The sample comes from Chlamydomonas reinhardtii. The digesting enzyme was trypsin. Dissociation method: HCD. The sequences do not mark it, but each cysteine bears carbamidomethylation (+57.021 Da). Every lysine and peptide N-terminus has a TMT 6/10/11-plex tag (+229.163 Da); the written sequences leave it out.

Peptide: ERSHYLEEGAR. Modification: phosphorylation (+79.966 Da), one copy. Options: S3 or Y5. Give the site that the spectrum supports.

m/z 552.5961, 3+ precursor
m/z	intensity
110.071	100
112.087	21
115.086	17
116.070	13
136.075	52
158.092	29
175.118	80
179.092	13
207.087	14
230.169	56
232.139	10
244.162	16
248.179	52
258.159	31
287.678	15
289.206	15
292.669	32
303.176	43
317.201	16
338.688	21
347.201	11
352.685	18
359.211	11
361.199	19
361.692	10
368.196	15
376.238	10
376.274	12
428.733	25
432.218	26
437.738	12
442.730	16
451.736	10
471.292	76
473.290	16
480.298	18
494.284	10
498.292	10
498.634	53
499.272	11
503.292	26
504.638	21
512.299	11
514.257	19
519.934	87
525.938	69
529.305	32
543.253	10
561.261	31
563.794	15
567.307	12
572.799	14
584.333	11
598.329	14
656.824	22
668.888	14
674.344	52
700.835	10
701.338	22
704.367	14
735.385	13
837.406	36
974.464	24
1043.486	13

A fit to y7 at 837.406 and y8 at 974.464 is obtained with S3 and not with Y5. The site turns out to be S3: ERS[Phospho]HYLEEGAR.

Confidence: very strong, 99%
Peak assignments: y1 +R 175.118, y3 +GA 303.176, y4 +E 432.218, y5 +E 561.261, y6 +L 674.344, y7 +Y 837.406, y8 +H 974.464, b1 +E 359.211, b2 2+ +R 258.159, y1-NH3 158.092, y5-H2O 543.253, y9-H3PO4 1043.486, b3-H3PO4 584.333, b3-H3PO4 2+ 292.669, b4-H3PO4 2+ 361.199, b5-H3PO4 2+ 442.730, b6-H3PO4 2+ 499.272, b7-H3PO4 2+ 563.794, b9-H3PO4 2+ 656.824, prec-H3PO4 3+ 519.934, imm H 110.071, imm R-NH3 112.087, imm Y 136.075, cleaved tag 230.169